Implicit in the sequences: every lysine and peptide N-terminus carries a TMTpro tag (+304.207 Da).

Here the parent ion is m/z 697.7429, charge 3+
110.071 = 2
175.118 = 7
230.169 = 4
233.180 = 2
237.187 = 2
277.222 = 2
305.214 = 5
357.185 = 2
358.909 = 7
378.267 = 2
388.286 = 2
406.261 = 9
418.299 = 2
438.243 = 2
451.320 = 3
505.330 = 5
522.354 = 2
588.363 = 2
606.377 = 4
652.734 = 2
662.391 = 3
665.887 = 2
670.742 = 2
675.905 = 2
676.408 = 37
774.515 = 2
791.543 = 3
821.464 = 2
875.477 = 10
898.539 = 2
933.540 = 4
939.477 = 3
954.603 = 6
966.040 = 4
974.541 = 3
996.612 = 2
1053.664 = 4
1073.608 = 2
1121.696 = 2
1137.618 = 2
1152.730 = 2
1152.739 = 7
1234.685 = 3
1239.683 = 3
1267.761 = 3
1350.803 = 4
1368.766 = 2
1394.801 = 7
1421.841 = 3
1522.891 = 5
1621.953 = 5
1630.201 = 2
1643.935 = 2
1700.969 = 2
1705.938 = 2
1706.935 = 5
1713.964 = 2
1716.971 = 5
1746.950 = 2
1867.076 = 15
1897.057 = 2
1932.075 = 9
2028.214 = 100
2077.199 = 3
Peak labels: y1 175.118; whole tag 305.214; a1 378.267; b1 406.261; b2 505.330; b3-H2O 588.363; b3 606.377; precursor-CH4SO(3+) 676.408; y4-NH3 774.515; y4 791.543; b6-CH4SO 875.477; b6 939.477; y5 954.603; b7-CH4SO 974.541; y6 1053.664; b8-CH4SO 1073.608; b8 1137.618; y7 1152.739; y8 1267.761; y9-CH4SO 1350.803; y10-CH4SO 1421.841; y11-CH4SO 1522.891; y12-CH4SO 1621.953
Best candidate: TVTAM[+15.9949]DVVYALKR
Estimated confidence: firm, 99%
Competing matches: none close
Chemical formula: C81[13C]14H161N19[15N]4O26S
Share of listed intensity explained: 37%
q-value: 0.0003
Measured neutral mass: 2090.207 Da

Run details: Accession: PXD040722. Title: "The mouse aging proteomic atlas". The biological source of the sample is Mus musculus. Protease: trypsin. Instrument used: Orbitrap Fusion Lumos.